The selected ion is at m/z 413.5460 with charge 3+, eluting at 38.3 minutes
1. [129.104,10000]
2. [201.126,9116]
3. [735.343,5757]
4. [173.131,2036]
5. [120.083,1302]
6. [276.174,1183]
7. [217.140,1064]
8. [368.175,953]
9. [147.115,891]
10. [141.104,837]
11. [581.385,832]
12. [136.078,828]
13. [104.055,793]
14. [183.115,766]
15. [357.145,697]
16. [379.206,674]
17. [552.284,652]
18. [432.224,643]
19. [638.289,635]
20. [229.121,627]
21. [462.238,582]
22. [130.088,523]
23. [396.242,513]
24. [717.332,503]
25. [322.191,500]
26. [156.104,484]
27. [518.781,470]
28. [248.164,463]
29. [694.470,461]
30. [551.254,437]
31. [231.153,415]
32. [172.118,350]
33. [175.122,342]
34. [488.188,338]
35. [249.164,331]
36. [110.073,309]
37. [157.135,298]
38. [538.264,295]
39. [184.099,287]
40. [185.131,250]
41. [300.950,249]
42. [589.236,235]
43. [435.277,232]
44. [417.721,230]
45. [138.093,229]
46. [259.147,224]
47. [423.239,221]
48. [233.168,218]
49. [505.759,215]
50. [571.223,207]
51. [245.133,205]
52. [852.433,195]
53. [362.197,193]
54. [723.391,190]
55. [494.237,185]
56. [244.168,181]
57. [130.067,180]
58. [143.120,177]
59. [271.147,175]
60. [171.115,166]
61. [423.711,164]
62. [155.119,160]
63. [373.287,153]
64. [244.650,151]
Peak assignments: 147.115: y1 | 248.164: y2 | 379.206: y3 | 494.237: y4 | 551.254: y5 | 638.289: y6 | 735.343: y7 | 368.175: y7++ | 432.224: y8++ | 505.759: y9++ | 229.121: b2 | 129.104: y1-H2O | 130.088: y1-NH3 | 717.332: y7-H2O | 423.711: y8-NH3++ | 201.126: a2 | 276.174: int FK | 357.145: int PSGD | 488.188: int PSGDM | 589.236: int PSGDMT | 104.055: Imm-M | 120.083: Imm-F
Plausible peptides:
- DLFKPSGDMTK, secure
PTMs: none
Theoretical neutral mass: 1237.6013 Da
Mass error: +12.0 ppm
Matched intensity: 68%
Cleavages seen: 9 of 10
Organism: Carnobacterium divergens

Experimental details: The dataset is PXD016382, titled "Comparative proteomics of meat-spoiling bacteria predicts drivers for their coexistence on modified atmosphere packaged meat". Conditions of this sample: material: bacterial cells; medium: meat simulation medium; time: exponential growth phase. Proteolytic enzyme: trypsin. MS instrument: Q Exactive HF-X | fragmentation: HCD.